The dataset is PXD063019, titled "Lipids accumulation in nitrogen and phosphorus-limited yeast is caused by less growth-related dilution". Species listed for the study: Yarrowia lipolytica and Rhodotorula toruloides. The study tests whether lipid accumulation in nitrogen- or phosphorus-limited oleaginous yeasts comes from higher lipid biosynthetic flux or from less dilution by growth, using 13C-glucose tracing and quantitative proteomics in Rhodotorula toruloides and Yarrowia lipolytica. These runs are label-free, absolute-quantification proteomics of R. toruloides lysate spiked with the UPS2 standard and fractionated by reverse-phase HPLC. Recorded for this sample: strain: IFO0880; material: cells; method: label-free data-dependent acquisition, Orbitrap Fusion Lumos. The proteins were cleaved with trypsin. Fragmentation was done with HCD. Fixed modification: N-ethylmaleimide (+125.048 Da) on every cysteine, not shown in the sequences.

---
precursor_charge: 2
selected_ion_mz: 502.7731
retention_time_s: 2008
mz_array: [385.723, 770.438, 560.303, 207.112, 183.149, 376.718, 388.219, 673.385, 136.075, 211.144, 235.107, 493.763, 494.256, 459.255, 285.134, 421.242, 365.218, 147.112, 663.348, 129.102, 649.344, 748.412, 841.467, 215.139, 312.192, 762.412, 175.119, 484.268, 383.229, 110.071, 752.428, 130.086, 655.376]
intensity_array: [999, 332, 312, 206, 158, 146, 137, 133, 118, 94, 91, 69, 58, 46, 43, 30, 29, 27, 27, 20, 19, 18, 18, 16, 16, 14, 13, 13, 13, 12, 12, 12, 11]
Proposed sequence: YAPLTAPGSK, probability 99%
Formula: C46H73N11O14; Theoretical neutral mass: 1003.5338 Da; Mass error: -2.2 ppm; Bonds covered: 7 of 9; Observed mass: 1003.532 Da; Peptide ends: one end was not made by the enzyme; Order not shown by the fragments: P7-S9
Fragment matches: 129.102 [y1-H2O] | 130.086 [y1-NH3] | 136.075 [imm(Y)] | 147.112 [y1] | 183.149 [int(PL-CO)] | 207.112 [a2] | 211.144 [int(PL)] | 215.139 [int(LT)] | 235.107 [b2] | 312.192 [int(PLT)] | 376.718 [y8-H2O²⁺] | 383.229 [int(APLT)] | 385.723 [y8²⁺] | 388.219 [y4] | 421.242 [y9²⁺] | 459.255 [y5] | 493.763 [p-H2O²⁺] | 494.256 [p-NH3²⁺] | 560.303 [y6] | 655.376 [y7-H2O] | 673.385 [y7] | 752.428 [y8-H2O] | 770.438 [y8]